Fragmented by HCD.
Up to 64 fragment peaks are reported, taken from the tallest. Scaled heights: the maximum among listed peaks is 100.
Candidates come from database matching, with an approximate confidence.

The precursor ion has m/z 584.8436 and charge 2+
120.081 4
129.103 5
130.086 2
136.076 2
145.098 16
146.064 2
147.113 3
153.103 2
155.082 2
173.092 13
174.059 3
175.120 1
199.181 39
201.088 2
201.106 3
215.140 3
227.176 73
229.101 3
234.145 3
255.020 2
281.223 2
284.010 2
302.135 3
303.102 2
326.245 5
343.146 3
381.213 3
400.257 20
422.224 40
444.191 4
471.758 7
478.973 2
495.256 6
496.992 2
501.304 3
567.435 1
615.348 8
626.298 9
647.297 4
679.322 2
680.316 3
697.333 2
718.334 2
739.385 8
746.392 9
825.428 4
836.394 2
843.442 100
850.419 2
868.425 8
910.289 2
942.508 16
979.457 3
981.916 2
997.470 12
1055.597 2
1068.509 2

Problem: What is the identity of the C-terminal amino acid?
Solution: It is lysine (K).

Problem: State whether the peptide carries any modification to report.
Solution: No, there is none to report.

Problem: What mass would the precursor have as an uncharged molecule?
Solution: Evaluating 2 × (m/z − 1.00728) gives 1167.673 Da.

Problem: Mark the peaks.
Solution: y1-H2O = 129.103; y1-NH3 = 130.086; y1 = 147.113; internal PG = 155.082; a2 = 199.181; internal PM-CO = 201.106; b2 = 227.176; internal PM = 229.101; b3 = 326.245; internal PMN = 343.146; y4 = 400.257; y8^2 = 422.224; internal PMNT = 444.191; y9^2 = 471.758; y5 = 501.304; y6 = 615.348; y7 = 746.392; y8-H2O = 825.428; y8 = 843.442; y9 = 942.508; y10 = 1055.597

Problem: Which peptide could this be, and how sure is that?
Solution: ILVPMNTPGVK (0.99)

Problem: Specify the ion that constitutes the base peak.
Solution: The m/z 843.442 peak is y8, meaning the last 8 residues (PMNTPGVK), charge 1+.